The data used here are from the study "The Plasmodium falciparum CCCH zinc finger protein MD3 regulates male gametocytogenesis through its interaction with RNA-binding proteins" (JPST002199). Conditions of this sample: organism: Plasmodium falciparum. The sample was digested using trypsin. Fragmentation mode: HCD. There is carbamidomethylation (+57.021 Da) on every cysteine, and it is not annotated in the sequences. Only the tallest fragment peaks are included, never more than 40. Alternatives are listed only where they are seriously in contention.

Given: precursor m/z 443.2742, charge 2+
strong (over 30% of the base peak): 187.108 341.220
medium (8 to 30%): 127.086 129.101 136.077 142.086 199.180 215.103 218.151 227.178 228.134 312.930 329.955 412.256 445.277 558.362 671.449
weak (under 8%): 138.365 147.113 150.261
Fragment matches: 187.108 a2, 341.220 int(IIN), 558.362 y5, 671.449 y6, 215.103 b2, 228.134 int(IN), 445.277 y4, 218.151 y2, 129.101 y1-H2O, 412.256 int(INIA), 147.113 y1
Leading candidate: DVIINIAK
Probability correct: 95%
Could also be: -
Mods: none | Molecular formula: C40H72N10O12 | Theoretical neutral mass: 884.5331 Da | Precursor mass error: +0.8 ppm | Share of listed intensity explained: 73% | Neutral mass: 884.534 Da | Residues whose order the peaks leave open: D1-V2, N5-I6